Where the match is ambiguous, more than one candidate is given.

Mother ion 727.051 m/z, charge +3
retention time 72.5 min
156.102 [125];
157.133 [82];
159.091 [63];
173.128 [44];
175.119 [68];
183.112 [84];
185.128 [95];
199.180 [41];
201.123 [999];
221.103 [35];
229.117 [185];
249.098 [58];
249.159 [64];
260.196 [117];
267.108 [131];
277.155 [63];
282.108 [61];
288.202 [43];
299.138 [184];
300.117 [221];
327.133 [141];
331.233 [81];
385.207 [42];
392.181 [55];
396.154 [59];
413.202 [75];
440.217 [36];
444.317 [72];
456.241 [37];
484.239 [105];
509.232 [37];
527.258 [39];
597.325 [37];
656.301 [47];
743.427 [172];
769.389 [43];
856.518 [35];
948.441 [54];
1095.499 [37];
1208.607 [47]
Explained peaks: int. LA-CO at 157.133 | int. LA at 185.128 | a2+ at 201.123 | b2+ at 229.117 | int. EH-H2O at 249.098 | int. IY-CO at 249.159 | y2+ at 260.196 | int. EH at 267.108 | int. IY at 277.155 | int. PSD-H2O at 282.108 | int. YY-CO at 299.138 | int. PSD at 300.117 | int. YY at 327.133 | y3+ at 331.233 | b3+ at 392.181 | int. LPSD at 413.202 | int. IYY at 440.217 | y4+ at 444.317 | int. PSDLA at 484.239 | int. LEHE at 509.232 | int. HEFL at 527.258 | int. PSDLAL at 597.325 | y7+ at 743.427 | y8+ at 856.518
Rank 1: DIYYLLEHEFLPSDLALK
Probability correct: 90%
Other candidates: none
Bond coverage: 7 of 17
Residues the ladder does not order: D1-I2, Y4-F10, P12-D14, L17-K18

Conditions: Peptides were generated by digestion with trypsin. Dissociation method: HCD.